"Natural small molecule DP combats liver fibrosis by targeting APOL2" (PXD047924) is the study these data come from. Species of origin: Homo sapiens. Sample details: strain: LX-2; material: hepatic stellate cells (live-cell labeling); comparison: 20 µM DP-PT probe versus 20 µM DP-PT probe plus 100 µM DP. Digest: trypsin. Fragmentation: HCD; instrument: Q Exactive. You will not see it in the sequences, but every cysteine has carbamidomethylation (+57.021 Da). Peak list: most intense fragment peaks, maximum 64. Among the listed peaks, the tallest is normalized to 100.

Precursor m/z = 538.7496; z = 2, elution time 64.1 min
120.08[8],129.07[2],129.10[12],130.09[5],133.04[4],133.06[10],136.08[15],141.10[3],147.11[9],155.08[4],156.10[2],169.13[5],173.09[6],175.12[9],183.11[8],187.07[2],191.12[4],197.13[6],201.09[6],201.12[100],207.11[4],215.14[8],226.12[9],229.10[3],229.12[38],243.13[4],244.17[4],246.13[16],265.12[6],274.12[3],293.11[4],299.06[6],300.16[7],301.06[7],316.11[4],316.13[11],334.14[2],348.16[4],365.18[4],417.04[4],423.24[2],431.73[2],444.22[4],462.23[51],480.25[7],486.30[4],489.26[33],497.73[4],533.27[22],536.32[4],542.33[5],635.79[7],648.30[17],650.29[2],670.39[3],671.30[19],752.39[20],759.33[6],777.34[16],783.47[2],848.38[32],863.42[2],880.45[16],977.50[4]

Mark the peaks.
a2 at 201.12; y3 at 462.23; b2 at 229.12; y7 at 848.38; y4 at 533.27; y5 at 648.30; y6 at 777.34; y1-H2O at 129.10; int(PW(diox)) at 316.13; y1 at 147.11; b3 at 300.16; y6-H2O at 759.33; int(AE-CO) at 173.09; int(AE) at 201.09; y1-NH3 at 130.09; y2 at 365.18; y3-H2O at 444.22; y2-NH3 at 348.16; int(AED) at 316.11; int(DA) at 187.07

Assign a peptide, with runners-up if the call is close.
#1 DLAEDAPW(diox)K (prob. 90%)

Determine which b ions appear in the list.
b2 and b3.

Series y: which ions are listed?
y1, y2, y3, y4, y5, y6 and y7.

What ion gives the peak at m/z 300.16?
The ion b3 accounts for m/z 300.16: the first 3 residues (DLA), charge 1+.

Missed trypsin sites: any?
None were missed.